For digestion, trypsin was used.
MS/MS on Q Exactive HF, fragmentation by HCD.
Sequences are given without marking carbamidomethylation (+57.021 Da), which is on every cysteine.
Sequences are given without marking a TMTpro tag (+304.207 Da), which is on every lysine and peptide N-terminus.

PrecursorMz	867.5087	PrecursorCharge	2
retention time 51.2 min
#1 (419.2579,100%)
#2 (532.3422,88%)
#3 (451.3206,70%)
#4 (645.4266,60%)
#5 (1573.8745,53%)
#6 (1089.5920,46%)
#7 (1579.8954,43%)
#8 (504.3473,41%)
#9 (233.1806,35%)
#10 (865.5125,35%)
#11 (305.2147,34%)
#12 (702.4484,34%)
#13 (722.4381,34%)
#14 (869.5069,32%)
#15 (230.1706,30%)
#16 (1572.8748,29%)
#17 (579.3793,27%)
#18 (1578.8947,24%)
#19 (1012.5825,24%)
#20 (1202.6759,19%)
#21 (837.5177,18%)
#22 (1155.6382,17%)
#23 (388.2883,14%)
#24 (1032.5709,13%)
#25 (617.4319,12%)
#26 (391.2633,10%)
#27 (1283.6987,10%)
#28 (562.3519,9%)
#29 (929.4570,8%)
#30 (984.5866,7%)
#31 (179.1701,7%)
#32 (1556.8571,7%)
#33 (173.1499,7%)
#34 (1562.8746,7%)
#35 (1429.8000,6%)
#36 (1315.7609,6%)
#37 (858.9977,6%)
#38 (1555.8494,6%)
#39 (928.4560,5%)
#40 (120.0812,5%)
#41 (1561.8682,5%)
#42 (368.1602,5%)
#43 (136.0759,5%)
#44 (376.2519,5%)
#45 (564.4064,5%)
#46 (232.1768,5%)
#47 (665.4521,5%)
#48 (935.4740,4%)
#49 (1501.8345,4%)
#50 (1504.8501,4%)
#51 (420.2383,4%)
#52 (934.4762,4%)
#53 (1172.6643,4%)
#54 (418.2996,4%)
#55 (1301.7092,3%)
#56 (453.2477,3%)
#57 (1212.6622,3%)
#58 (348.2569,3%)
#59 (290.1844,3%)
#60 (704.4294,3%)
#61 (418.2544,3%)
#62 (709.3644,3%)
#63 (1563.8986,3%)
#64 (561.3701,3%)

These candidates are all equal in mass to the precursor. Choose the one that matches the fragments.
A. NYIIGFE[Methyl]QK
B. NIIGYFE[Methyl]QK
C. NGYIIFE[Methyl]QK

The answer is B. Matched b and y ion counts: 10 for A, 16 for B and 10 for C.

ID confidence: 90%
Marked peaks: b1 at 419.2579, b2 at 532.3422, y1 at 451.3206, b3 at 645.4266, y6 at 1089.5920, a2 at 504.3473, b5 at 865.5125, tag ion at 305.2147, b4 at 702.4484, y3 at 722.4381, y4 at 869.5069, y2 at 579.3793, b6 at 1012.5825, y7 at 1202.6759, a5 at 837.5177, b7 at 1155.6382, y5 at 1032.5709, a3 at 617.4319, a1 at 391.2633, b8 at 1283.6987, y2-NH3 at 562.3519, a6 at 984.5866, y8 at 1315.7609, precursor-NH3++ at 858.9977, immonium F at 120.0812, int GYF at 368.1602, immonium Y at 136.0759, y3-H2O at 704.4294, y2-H2O at 561.3701